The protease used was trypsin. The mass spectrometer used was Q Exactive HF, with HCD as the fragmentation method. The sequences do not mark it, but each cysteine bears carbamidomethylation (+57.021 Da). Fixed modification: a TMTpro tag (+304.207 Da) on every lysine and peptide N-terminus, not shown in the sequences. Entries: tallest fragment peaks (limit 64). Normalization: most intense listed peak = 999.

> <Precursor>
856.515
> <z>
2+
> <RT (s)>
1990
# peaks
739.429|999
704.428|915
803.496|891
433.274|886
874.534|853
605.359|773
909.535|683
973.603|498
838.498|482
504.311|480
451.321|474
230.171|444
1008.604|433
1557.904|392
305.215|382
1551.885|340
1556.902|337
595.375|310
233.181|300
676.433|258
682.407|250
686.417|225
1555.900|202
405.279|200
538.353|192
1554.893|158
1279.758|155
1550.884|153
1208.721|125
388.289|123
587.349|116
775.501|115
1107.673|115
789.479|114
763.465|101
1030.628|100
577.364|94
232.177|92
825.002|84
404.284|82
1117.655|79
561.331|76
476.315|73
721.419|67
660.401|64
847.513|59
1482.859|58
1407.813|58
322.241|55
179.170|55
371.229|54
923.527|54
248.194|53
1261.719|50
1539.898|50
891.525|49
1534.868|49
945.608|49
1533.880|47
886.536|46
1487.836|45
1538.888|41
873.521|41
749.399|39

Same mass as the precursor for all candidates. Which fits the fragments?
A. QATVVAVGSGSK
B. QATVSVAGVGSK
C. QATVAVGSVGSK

A, peptide QATVVAVGSGSK. Matched fragment ions of the b and y series: 21 for A, 13 for B and 15 for C.

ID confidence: 99%
Fragment annotation:
451.32  y1
538.35  y2
595.38  y3
682.41  y4
739.43  y5
838.50  y6
909.54  y7
1008.60  y8
1107.67  y9
1208.72  y10
1279.76  y11
433.27  b1
504.31  b2
605.36  b3
704.43  b4
803.50  b5
874.53  b6
973.60  b7
1030.63  b8
1117.66  b9
1261.72  b11
721.42  y5-H2O
891.53  y7-H2O
587.35  b3-H2O
686.42  b4-H2O
405.28  a1
476.32  a2
577.36  a3
676.43  a4
775.50  a5
945.61  a7
847.51  prec-H2O++
371.23  int(ATVV)
305.22  tag ion